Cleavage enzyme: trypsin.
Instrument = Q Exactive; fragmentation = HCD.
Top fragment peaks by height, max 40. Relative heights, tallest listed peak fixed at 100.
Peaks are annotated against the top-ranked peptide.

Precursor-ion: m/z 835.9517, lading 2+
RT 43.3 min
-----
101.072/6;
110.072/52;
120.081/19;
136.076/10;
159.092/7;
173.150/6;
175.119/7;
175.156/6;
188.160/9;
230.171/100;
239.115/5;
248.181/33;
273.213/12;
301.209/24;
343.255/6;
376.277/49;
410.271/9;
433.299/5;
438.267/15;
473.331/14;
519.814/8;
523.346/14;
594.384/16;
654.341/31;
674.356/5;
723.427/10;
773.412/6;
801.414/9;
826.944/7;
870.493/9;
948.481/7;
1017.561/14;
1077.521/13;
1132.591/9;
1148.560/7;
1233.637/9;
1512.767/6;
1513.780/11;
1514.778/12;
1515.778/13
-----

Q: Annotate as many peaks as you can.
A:
110.07 immonium H
120.08 immonium F
230.17 tag ion
239.12 internal HT
273.21 a1
301.21 b1
376.28 y1
410.27 a2
438.27 b2
523.35 y2
594.38 y3
654.34 b4
723.43 y4
773.41 a5
801.41 b5
826.94 precursor-H2O++
870.49 y5
948.48 b6
1017.56 y6
1077.52 b7
1132.59 y7
1148.56 b8
1233.64 y8

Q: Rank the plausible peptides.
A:
#1 [TMT6plex]-AHTDFFEAFK[TMT6plex], very strong, 99%